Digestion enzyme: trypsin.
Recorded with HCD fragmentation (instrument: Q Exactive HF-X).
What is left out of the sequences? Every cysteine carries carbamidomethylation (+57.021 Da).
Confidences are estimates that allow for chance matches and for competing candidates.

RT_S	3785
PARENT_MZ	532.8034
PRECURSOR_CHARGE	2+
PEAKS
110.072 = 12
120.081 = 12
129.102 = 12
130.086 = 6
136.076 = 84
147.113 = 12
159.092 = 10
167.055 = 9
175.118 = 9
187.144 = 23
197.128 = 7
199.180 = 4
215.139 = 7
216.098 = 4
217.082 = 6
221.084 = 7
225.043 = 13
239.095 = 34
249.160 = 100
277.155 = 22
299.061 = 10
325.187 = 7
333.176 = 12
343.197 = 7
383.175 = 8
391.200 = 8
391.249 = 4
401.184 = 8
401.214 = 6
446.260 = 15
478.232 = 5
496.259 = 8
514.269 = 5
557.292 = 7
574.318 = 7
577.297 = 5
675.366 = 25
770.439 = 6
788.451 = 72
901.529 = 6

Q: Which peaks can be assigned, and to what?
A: 129.102 = y(1)-H2O | 130.086 = y(1)-NH3 | 136.076 = imm Y | 147.113 = y(1) | 187.144 = internal-LT-CO | 197.128 = internal-LT-H2O | 215.139 = internal-LT | 249.160 = a(2) | 277.155 = b(2) | 325.187 = internal-LTQ-H2O | 333.176 = y(3) | 343.197 = internal-LTQ | 446.260 = y(4) | 557.292 = y(5)-NH3 | 574.318 = y(5) | 675.366 = y(6) | 770.439 = y(7)-H2O | 788.451 = y(7) | 901.529 = y(8)

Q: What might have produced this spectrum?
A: YILTQLGEK, probability 99%

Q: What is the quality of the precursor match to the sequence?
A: Referenced to the computed m/z of 532.8030, the error is +0.8 ppm.

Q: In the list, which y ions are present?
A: y1, y3, y4, y5, y6, y7 and y8.

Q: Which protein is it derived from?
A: Myosin regulatory light chain cdc4 (A0A0F7SI73), residues 104 to 112.